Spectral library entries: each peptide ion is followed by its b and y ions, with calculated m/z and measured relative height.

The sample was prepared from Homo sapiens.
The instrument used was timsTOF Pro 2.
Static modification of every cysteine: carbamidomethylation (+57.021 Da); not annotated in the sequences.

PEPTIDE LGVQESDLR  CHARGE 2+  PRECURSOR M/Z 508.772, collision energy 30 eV
{288.203, 75} "y2"
{398.240, 60} "b4"
{490.262, 100} "y4"
{527.282, 46} "b5"
{619.305, 56} "y5"
{729.341, 40} "b7"
{747.363, 91} "y6"
{846.432, 24} "y7"
{903.453, 67} "y8"

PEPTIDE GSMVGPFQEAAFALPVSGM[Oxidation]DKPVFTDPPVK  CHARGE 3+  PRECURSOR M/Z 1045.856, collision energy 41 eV
{145.061, 6} "b2"
{276.101, 34} "b3"
{375.170, 40} "b4"
{402.219, 6} "y7^2"
{432.191, 56} "b5"
{440.287, 61} "y4"
{555.314, 25} "y5"
{656.361, 70} "y6"
{676.312, 40} "b7"
{804.371, 34} "b8"
{865.445, 45} "y16^2"
{902.498, 64} "y8"
{921.987, 61} "y17^2"
{933.413, 48} "b9"
{957.506, 75} "y18^2"
{999.551, 30} "y9"
{1004.451, 46} "b10"
{1031.040, 41} "y19^2"
{1075.488, 42} "b11"
{1102.077, 100} "y21^2"
{1127.646, 39} "y10"
{1166.598, 36} "y22^2"
{1167.069, 72} "b23^2"
{1230.628, 64} "y23^2"
{1348.640, 53} "b26^2"
{1352.688, 64} "y25^2"
{1381.199, 52} "y26^2"
{1406.677, 13} "b14"
{1602.798, 6} "b16"

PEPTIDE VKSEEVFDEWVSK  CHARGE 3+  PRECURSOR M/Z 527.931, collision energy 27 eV
{315.203, 38} "b3"
{333.213, 44} "y3"
{455.719, 90} "y7^2"
{467.729, 79} "b8^2"
{519.293, 74} "y4"
{532.251, 77} "b9^2"
{573.288, 45} "b5"
{648.335, 72} "y5"
{672.356, 43} "b6"
{741.859, 47} "y12^2"
{763.362, 99} "y6"
{819.425, 60} "b7"
{910.430, 100} "y7"
{934.452, 59} "b8"
{1009.499, 24} "y8"
{1063.494, 40} "b9"
{1138.542, 15} "y9"
{1267.584, 44} "y10"

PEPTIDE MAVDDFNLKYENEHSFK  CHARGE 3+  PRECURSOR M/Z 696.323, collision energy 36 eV
{203.085, 33} "b2"
{294.181, 21} "y2"
{302.153, 15} "b3"
{381.213, 23} "y3"
{417.180, 35} "b4"
{518.272, 20} "y4"
{527.235, 40} "y8^2"
{532.207, 27} "b5"
{591.283, 58} "y9^2"
{647.315, 10} "y5"
{647.825, 15} "y10^2"
{663.805, 20} "b11^2"
{679.276, 44} "b6"
{704.846, 54} "y11^2"
{761.358, 42} "y6"
{778.381, 37} "y12^2"
{835.894, 17} "y13^2"
{890.400, 20} "y7"
{893.408, 68} "y14^2"
{906.403, 20} "b8"
{942.942, 100} "y15^2"
{978.460, 49} "y16^2"
{1053.464, 59} "y8"
{1181.559, 22} "y9"
{1294.643, 10} "y10"
{1408.686, 11} "y11"

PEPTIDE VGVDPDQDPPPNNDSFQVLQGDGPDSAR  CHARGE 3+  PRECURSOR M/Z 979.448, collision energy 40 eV
{333.188, 35} "y3"
{371.193, 64} "b4"
{508.244, 78} "y10^2"
{545.268, 82} "y5"
{602.289, 100} "y6"
{711.331, 42} "b7"
{717.316, 32} "y7"
{774.338, 98} "y8"
{826.358, 76} "b8"
{853.392, 59} "y16^2"
{902.396, 37} "y9"
{923.411, 41} "b9"
{1015.480, 69} "y10"
{1020.463, 61} "b10"
{1055.993, 36} "y20^2"
{1113.506, 73} "y21^2"
{1114.549, 9} "y11"
{1231.559, 61} "b12"
{1591.735, 9} "y15"

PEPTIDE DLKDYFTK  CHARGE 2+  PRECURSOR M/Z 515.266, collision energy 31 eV
{229.118, 11} "b2"
{248.160, 30} "y2"
{395.229, 51} "y3"
{472.240, 45} "b4"
{558.292, 31} "y4"
{635.304, 35} "b5"
{673.319, 80} "y5"
{782.372, 26} "b6"
{801.414, 100} "y6"
{883.420, 18} "b7"
{914.498, 20} "y7"

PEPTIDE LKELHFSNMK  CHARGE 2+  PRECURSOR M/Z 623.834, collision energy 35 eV
{242.186, 81} "b2"
{371.229, 50} "b3"
{392.196, 100} "y3"
{479.228, 63} "y4"
{484.313, 38} "b4"
{621.372, 66} "b5"
{626.297, 63} "y5"
{763.356, 40} "y6"
{768.440, 48} "b6"
{855.472, 7} "b7"
{876.440, 66} "y7"
{969.515, 45} "b8"
{1005.482, 91} "y8"

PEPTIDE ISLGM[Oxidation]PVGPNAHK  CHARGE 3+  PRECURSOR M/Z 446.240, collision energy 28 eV
{371.229, 10} "b4"
{483.745, 20} "y9^2"
{566.305, 9} "y5"
{568.798, 11} "y11^2"
{612.314, 100} "y12^2"
{966.483, 9} "y9"
{982.503, 8} "b10"
{1136.588, 7} "y11"

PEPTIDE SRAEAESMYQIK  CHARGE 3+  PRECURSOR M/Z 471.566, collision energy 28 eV
{222.614, 9} "b4^2"
{244.140, 14} "b2"
{260.197, 6} "y2"
{315.178, 15} "b3"
{322.654, 7} "b6^2"
{341.683, 10} "y5^2"
{388.255, 8} "y3"
{444.220, 40} "b4"
{513.221, 5} "b9^2"
{515.257, 35} "b5"
{551.319, 100} "y4"
{644.300, 69} "b6"
{663.330, 11} "y11^2"
{682.359, 44} "y5"
{731.332, 40} "b7"
{769.391, 46} "y6"
{862.372, 18} "b8"
{898.434, 10} "y7"
{969.471, 8} "y8"
{1025.436, 1} "b9"
{1098.514, 2} "y9"
{1153.494, 4} "b10"

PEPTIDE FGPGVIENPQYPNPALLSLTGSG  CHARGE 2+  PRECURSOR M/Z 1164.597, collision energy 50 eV
{458.240, 80} "b5"
{634.341, 100} "y7"
{747.425, 80} "y8"
{814.409, 71} "b8"
{1039.521, 55} "b10"
{1126.610, 87} "y12"
{1202.584, 25} "b11"
{1289.674, 48} "y13"

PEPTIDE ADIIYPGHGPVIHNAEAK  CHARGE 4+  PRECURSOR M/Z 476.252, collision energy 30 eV
{218.150, 76} "y2"
{335.169, 58} "y6^2"
{347.193, 35} "y3"
{532.273, 49} "y5"
{586.812, 20} "y11^2"
{615.323, 60} "y12^2"
{663.849, 37} "y13^2"
{669.331, 100} "y6"
{745.381, 51} "y14^2"
{782.416, 36} "y7"
{881.484, 45} "y8"
{978.537, 34} "y9"
{1035.558, 65} "y10"
{1326.691, 31} "y13"

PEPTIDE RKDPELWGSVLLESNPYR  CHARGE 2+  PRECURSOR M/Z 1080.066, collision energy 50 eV
{400.230, 100} "b3"
{626.326, 55} "b5"
{636.310, 47} "y5"
{765.353, 53} "y6"
{878.437, 50} "y7"
{991.521, 24} "y8"
{1177.621, 18} "y10"